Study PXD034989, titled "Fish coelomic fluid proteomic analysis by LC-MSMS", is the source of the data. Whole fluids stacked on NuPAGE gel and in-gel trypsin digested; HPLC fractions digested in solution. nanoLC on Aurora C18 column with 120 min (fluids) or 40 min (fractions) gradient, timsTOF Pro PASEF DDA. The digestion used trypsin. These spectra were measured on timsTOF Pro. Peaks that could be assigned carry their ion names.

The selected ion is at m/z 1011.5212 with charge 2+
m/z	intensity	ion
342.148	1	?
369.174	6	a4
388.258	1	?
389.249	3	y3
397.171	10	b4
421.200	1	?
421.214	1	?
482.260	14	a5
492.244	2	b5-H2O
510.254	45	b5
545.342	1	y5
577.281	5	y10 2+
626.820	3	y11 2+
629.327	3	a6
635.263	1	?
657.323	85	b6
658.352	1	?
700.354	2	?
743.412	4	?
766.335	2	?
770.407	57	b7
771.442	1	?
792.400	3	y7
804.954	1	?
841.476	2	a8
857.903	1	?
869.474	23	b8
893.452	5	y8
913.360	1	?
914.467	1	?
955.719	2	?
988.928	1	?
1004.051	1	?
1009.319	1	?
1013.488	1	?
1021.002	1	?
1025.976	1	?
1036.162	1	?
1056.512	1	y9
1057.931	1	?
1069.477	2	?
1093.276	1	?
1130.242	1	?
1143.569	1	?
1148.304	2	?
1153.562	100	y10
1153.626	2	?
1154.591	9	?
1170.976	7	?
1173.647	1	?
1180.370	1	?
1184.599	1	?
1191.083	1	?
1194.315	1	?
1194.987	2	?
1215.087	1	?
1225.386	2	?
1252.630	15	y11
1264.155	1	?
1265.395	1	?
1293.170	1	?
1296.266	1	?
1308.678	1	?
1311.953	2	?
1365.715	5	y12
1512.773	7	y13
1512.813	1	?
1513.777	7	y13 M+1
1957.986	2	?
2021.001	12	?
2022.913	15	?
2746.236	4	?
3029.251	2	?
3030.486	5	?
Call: [Gln->pyro-Glu]-QGDLIFLVPYTSC[Carbamidomethyl]GVTIR
ID confidence: 0.99
PTMs: cyclisation to pyroglutamate on the N-terminus and carbamidomethylation on C13; Precursor mass error: -0.7 ppm; Explained intensity: 77%; Bonds covered: 10 of 17; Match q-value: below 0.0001; Order not shown by the fragments: Q1-L4, S12-C13, G14-V15, T16-R18